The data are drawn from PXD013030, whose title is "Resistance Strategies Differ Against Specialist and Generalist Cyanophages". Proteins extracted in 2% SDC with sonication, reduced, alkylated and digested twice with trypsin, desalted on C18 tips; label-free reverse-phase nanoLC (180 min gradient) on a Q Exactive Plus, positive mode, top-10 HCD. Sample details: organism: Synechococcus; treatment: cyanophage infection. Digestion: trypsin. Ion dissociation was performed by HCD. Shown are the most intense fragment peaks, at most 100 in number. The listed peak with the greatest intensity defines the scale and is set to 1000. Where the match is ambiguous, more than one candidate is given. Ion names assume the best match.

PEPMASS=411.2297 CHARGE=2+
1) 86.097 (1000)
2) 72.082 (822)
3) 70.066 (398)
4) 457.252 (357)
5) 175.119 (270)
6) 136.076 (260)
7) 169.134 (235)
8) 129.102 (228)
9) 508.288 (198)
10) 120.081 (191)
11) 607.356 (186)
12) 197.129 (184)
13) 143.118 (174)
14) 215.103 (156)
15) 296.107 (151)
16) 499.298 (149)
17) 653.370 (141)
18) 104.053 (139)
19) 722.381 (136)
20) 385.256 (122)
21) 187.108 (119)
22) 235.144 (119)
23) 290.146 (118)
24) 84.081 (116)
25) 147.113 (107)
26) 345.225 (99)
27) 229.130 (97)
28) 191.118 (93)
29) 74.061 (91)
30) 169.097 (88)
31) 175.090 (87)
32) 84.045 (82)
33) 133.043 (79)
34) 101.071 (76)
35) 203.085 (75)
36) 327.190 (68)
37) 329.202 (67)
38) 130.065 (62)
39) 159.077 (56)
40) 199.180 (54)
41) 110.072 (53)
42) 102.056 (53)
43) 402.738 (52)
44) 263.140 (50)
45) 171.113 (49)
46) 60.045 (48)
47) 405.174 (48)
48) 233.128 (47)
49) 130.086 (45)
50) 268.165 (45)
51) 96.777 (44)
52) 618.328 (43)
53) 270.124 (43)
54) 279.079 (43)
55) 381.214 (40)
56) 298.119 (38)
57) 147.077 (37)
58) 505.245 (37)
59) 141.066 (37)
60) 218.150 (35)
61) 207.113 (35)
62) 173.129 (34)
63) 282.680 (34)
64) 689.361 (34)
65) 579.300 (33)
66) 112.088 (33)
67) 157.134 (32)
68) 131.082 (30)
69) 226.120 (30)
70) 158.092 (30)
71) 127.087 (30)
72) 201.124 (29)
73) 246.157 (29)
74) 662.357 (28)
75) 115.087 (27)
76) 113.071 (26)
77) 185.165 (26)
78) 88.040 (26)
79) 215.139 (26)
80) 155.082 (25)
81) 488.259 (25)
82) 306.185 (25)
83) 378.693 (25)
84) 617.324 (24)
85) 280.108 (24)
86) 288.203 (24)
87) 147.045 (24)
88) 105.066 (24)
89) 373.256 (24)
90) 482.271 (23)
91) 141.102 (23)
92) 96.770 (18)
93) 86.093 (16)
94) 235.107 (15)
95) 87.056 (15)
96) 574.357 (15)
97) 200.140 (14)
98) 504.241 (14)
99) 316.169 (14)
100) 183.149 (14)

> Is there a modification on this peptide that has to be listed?
The answer is no.

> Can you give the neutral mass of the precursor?
820.445 Da, calculated as (m/z − 1.00728) × 2.

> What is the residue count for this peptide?
Residues: 7.

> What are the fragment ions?
72.082 [imm V] | 175.119 [y1] | 136.076 [imm Y] | 508.288 [y4] | 607.356 [y5] | 215.103 [b2] | 722.381 [y6] | 187.108 [a2] | 345.225 [y3] | 229.130 [y2-17] | 112.088 [imm R-17] | 158.092 [y1-17] | 246.157 [y2] | 88.040 [imm D]

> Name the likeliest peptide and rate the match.
VDVYVAR - 99%